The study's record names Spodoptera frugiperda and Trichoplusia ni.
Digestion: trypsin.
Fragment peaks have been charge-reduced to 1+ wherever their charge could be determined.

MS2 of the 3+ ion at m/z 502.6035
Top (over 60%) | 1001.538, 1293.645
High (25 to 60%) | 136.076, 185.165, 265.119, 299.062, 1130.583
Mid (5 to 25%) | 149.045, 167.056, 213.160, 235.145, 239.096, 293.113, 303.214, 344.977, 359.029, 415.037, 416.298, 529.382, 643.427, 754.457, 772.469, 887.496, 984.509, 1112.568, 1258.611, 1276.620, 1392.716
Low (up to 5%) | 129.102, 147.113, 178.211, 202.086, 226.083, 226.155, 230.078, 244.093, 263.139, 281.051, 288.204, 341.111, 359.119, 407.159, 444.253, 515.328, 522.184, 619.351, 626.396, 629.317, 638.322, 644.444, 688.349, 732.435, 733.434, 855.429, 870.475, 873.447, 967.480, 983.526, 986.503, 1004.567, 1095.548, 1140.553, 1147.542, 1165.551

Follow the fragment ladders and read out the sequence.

Neutral precursor mass: 1504.789 Da, from m/z 502.6035 at charge 3+.

Beginning at water plus a proton (19.018), read the y ions from the C-terminus:
y1 147.113: +128.095 = K
y2 303.214: +156.101 = R
y3 416.298: +113.084 = L/I
y4 529.382: +113.084 = L/I
y5 643.427: +114.045 = N
y6 772.469: +129.042 = E
y7 887.496: +115.027 = D
y8 1001.538: +114.042 = N
y9 1130.583: +129.045 = E
y10 1293.645: +163.062 = Y
y11 1392.716: +99.071 = V
The whole peptide (MH+) lies 113.08 above the last y ion, matching L/I

Matched to IVYENDENILRK, 1504.789 Da calc. The masses do not tell L from I, so that choice is not read from the ladders.

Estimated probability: 0.99
Peaks accounted for: y1+ 147.113, y2+ 303.214, y3+ 416.298, y4+ 529.382, y5+ 643.427, y6+ 772.469, y7+ 887.496, y7++ 444.253, y8+ 1001.538, y9+ 1130.583, y10+ 1293.645, y11+ 1392.716, b2+ 213.160, y1-H2O+ 129.102, y5-NH3+ 626.396, y6-H2O+ 754.457, y7-NH3+ 870.475, y8-H2O+ 983.526, y8-NH3+ 984.509, y9-H2O+ 1112.568, y10-NH3+ 1276.620, y10-H2O++ 638.322, y11-NH3++ 688.349, a2+ 185.165, EN-H2O internal 226.083, ND internal 230.078, VY-CO internal 235.145, EN internal 244.093, VY internal 263.139, YE-CO internal 265.119, YE internal 293.113, END-H2O internal 341.111, END internal 359.119, YEN internal 407.159, YEND internal 522.184, Y immonium 136.076